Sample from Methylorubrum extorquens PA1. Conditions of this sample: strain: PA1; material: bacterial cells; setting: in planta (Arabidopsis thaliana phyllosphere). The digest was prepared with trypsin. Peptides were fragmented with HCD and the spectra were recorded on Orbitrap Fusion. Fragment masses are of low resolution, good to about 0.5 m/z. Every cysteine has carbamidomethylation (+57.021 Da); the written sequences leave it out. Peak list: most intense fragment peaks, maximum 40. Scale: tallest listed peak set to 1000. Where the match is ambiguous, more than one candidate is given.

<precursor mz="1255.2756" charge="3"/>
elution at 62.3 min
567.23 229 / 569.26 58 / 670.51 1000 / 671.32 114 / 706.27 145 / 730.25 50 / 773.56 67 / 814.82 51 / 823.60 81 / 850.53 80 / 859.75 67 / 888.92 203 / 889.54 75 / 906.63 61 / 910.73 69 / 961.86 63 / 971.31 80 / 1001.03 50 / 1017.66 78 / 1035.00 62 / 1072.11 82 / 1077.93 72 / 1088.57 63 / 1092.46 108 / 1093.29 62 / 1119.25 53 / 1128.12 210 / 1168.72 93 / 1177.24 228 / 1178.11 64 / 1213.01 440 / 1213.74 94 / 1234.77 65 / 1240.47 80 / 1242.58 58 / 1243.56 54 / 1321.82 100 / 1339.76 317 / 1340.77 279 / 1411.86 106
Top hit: VITHENRPATSDNPEDYQDAVAPPGAPFQALATNR isolated at M+1, unlikely / VITHENRPATSDN(+0.98)PEDYQDAVAPPGAPFQALATNR, unlikely / VITHENRPATSDNPEDYQ(+0.98)DAVAPPGAPFQALATNR, unlikely / VITHEN(+0.98)RPATSDNPEDYQDAVAPPGAPFQALATNR, unlikely
Peak labels under the best match: 670.51 y13^2, 706.27 y14^2, 773.56 y7, 850.53 b7, 888.92 b16^2, 1017.66 y9, 1088.57 y10, 1092.46 b19^2, 1177.24 b21^2, 1213.01 b22^2, 1321.82 b12 or y13-18, 1339.76 y13, 1340.77 y13 iso1